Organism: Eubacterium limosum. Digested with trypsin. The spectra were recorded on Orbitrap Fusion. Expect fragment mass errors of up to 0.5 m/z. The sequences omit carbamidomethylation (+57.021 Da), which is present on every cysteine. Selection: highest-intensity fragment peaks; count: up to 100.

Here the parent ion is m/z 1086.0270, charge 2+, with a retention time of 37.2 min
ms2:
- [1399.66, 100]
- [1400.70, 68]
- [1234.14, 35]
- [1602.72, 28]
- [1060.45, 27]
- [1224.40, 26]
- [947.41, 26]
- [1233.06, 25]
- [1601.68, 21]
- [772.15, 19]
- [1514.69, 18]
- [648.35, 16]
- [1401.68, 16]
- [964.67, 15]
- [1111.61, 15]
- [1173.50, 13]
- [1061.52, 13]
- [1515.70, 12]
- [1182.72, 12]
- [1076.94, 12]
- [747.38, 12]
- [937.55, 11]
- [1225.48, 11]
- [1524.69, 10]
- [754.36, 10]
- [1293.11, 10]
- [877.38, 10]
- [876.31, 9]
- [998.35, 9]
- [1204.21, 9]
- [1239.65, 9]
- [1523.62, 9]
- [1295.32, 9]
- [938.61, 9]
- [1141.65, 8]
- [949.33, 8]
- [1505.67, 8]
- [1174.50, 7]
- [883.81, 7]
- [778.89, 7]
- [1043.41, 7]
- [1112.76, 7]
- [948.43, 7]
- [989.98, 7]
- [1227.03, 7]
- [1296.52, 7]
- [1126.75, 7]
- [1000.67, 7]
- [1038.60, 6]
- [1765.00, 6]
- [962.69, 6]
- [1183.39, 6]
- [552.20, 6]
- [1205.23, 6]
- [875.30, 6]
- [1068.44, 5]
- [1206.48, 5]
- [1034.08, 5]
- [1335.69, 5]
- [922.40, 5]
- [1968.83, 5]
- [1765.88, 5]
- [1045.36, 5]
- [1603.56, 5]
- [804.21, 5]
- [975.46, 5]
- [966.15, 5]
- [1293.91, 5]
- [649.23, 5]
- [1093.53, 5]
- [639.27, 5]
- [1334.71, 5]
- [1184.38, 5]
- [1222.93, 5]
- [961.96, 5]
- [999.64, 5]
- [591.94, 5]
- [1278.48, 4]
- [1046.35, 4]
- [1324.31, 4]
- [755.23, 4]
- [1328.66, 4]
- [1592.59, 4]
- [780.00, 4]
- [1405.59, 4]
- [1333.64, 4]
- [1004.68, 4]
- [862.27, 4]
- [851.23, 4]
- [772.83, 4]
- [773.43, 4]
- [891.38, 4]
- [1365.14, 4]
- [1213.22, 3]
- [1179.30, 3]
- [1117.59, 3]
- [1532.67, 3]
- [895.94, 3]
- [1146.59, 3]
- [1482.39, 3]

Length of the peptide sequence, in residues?
Peptide length = 20 residues.

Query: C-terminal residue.
Lysine, symbol K.

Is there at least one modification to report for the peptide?
No modification to report.

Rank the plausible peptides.
  ATAYYSDPEILAEVSEDLGK	secure, 99%

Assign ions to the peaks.
648.35 (y6); 747.38 (y7); 876.31 (y8); 947.41 (y9); 1060.45 (y10); 1173.50 (y11); 1399.66 (y13); 1514.69 (y14); 1601.68 (y15); 964.67 (y17 2+); 772.15 (b7); 998.35 (b9); 1224.40 (b11); 1523.62 (b14); 1043.41 (y10-NH3); 552.20 (b5-H2O); 639.27 (b6-H2O); 754.36 (b7-H2O); 851.23 (b8-H2O); 1093.53 (b10-H2O); 1206.48 (b11-H2O); 1505.67 (b14-H2O); 1592.59 (b15-H2O); 1076.94 (p-H2O 2+); 649.23 (y6 isotope); 948.43 (y9 isotope); 1061.52 (y10 isotope); 1174.50 (y11 isotope); 1225.48 (b11 isotope); 1400.70 (y13 isotope); 1515.70 (y14 isotope); 1524.69 (b14 isotope)

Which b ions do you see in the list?
b7, b9, b11 and b14.

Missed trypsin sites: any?
Zero.

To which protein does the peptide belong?
Pyridoxal 5'-phosphate synthase subunit PdxS (pdxS, A0ABT5UWK1), residues 250 to 269.

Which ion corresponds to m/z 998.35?
m/z 998.35 is due to b9, that is, the first 9 residues (ATAYYSDPE), charge 1+.